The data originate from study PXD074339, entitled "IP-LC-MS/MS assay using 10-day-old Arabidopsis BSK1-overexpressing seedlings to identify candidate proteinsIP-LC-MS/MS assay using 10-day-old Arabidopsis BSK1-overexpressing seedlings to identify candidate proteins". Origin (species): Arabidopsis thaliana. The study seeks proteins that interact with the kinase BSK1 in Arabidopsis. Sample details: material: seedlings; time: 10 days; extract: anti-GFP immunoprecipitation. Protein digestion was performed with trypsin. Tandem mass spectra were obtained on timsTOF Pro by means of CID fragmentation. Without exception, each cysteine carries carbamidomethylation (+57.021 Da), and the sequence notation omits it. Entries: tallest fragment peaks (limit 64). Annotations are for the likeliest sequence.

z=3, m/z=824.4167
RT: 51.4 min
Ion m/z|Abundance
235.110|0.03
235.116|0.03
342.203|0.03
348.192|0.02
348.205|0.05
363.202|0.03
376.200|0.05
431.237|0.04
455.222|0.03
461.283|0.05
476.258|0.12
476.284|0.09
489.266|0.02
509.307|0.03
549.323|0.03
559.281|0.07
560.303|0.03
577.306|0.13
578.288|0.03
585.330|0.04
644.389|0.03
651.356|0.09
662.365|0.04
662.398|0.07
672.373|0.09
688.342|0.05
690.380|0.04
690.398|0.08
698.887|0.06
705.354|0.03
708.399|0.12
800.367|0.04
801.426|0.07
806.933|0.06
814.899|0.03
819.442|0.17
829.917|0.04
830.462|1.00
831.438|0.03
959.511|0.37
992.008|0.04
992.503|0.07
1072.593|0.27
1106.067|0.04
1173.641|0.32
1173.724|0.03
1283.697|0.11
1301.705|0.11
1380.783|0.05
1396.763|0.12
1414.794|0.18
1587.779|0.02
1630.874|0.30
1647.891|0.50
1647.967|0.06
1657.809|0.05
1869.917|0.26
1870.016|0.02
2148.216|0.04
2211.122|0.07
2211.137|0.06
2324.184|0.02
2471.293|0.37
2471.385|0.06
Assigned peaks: {"y_7+": 800.367, "y_14+": 1657.809, "y_16+ +PD": 1869.917, "y_17++ +L": 992.008, "y_19+ +DI": 2211.122, "y_19++": 1106.067, "y_20+ +L": 2324.184, "b_4+": 489.266, "b_10++": 577.306, "a_3+": 348.192, "a_4+": 461.283, "y_17++ iso1": 992.503}
Top candidate: FLDILPDPNKELLYCGHVDGR (very likely)
Modifications: only the fixed ones
Molecular formula: C111H171N29O33S
Precursor error: -1.3 ppm
Matched intensity: 12%
Cleavages seen: 7 of 20
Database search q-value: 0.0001
Residues the ladder does not order: D3-I4, P6-D7, P8-K10, E11-Y14, C15-R21